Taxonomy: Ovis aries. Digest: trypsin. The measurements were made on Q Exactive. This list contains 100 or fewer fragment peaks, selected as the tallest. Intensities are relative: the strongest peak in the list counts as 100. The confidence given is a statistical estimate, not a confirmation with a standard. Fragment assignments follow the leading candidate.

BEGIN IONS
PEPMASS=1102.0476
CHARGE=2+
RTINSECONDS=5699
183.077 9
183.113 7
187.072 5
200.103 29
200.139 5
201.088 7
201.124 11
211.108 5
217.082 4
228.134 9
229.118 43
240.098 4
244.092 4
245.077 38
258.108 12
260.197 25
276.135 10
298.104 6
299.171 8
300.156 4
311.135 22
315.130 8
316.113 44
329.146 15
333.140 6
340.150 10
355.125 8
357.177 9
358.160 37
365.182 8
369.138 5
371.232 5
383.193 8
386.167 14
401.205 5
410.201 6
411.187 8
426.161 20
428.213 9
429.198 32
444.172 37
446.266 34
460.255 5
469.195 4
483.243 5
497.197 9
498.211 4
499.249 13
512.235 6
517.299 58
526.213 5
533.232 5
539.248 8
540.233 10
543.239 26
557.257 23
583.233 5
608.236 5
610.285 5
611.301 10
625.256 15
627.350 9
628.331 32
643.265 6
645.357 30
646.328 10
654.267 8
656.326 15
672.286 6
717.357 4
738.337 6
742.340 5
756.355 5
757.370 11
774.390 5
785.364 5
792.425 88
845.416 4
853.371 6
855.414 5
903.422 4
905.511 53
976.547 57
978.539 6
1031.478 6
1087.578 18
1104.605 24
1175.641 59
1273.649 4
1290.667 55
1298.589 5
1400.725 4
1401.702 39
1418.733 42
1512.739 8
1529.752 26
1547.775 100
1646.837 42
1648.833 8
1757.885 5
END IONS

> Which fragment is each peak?
183.077	int(EA-H2O)
187.072	int(DA)
200.103	int(AQ)
200.139	int(QV-CO)
201.088	int(EA)
201.124	a2
211.108	b2-H2O
217.082	int(DE-CO)
228.134	int(QV)
229.118	b2
240.098	int(EQ-H2O)
244.092	int(QD)
245.077	int(DE)
258.108	int(EQ)
260.197	y2
276.135	int(FQ)
298.104	int(DEA-H2O)
299.171	int(AQV)
300.156	int(GEL)
311.135	int(EAQ-H2O)
315.130	int(QDA)
316.113	int(DEA)
329.146	int(EAQ)
340.150	b3-H2O
357.177	int(QVE)
358.160	b3
371.232	y3-H2O
386.167	int(DAQA)
401.205	a4
411.187	b4-H2O
428.213	int(EAQV)
429.198	b4
444.172	int(DEAQ)
460.255	int(QALF)
517.299	y5
539.248	b5-H2O
540.233	b5-NH3
557.257	b5
627.350	y6-H2O
628.331	y6-NH3
645.357	y6
656.326	b6
757.370	a7
774.390	y14^2+
785.364	b7
792.425	y7
905.511	y8
976.547	y9
1087.578	y10-NH3
1104.605	y10
1175.641	y11
1273.649	y12-NH3
1290.667	y12
1298.589	b12
1400.725	y13-H2O
1401.702	y13-NH3
1418.733	y13
1529.752	y14-H2O
1547.775	y14
1646.837	y15
1757.885	y16-NH3

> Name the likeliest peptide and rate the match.
IDEAQVEQDAQALFQAGELK
Certainty: firm

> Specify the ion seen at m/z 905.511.
Peak m/z 905.511 -> y8: the last 8 residues (LFQAGELK), charge 1+.

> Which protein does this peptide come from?
Uncharacterized protein (A0AC11BTH8), residues 204 to 223 (shared; other genes: 4).

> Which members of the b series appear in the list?
b2, b3, b4, b5, b6, b7 and b12.

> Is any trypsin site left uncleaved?
No missed cleavages.